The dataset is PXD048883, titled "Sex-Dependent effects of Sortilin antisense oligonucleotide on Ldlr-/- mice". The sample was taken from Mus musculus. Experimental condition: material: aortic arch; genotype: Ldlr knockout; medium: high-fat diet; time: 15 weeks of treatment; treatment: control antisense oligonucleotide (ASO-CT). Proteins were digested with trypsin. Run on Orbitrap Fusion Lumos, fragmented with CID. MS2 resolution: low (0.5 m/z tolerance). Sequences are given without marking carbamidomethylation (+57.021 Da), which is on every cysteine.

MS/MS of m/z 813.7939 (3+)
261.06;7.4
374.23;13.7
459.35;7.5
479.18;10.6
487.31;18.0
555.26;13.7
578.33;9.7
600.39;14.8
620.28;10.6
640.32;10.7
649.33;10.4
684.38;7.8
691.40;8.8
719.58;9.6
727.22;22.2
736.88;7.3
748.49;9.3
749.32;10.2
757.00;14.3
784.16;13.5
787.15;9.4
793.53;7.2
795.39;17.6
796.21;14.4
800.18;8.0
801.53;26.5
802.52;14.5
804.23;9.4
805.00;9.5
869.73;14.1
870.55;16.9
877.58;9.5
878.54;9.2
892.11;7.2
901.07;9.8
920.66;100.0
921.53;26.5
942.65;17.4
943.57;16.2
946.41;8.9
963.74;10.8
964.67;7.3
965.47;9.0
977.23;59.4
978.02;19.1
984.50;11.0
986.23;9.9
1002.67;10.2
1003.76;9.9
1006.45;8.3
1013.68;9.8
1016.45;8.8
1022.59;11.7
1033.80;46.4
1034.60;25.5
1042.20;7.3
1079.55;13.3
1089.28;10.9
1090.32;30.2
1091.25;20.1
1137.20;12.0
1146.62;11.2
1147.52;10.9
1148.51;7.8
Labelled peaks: 640.32 (y6); 620.28 (y11++); 719.58 (y13++); 784.16 (y14++); 920.66 (y17++); 977.23 (y18++); 1033.80 (y19++); 1090.32 (y20++); 727.22 (y20+++); 1146.62 (y21++); 261.06 (b2); 374.23 (b3); 487.31 (b4); 600.39 (b5); 1002.67 (b9); 459.35 (a4); 984.50 (b18++ or b9-H2O)
Assignment: FLILITDGEAQDIVRDPAIALR - uncertain, 50% or FLILITDGEAQDIVRDPALALR - uncertain, 50%
I/L variants: identical fragment masses.
Precursor neutral mass: 2438.360 Da